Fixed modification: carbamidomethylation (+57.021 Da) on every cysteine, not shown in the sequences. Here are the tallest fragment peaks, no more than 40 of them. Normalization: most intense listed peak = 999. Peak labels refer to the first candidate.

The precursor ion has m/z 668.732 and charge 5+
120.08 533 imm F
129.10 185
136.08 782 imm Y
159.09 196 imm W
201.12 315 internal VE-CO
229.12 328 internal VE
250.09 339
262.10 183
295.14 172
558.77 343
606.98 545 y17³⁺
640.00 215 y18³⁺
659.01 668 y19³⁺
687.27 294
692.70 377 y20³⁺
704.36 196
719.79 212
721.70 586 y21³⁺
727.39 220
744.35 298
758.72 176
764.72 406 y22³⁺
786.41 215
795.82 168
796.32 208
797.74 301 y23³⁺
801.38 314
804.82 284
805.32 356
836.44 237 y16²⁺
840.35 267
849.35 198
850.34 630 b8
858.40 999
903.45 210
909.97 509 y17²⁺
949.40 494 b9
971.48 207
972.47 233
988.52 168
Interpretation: WGDAGAEYVVESTGVFTTM(+15.99)EKAGAHLQGGAKR
Match probability: 90%
Other contenders: nothing close
PTMs: oxidation on M19 | Theoretical neutral mass: 3338.5990 Da | Backbone bonds with an ion: 9 of 31 | Species: Homo sapiens | Precursor neutral mass: 3338.624 Da | Order not shown by the fragments: W1-Y8, T17-R32

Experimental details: Organism(s): Homo sapiens. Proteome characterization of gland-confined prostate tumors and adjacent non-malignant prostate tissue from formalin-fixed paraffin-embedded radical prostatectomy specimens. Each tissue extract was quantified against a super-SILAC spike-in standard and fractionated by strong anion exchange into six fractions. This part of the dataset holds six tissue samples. Conditions of this sample: material: FFPE prostate tissue; extract: whole cell protein extract; method: super-SILAC spike-in, SAX fractionation, Q Exactive. Digestion: trypsin. Peptide fragmentation: HCD.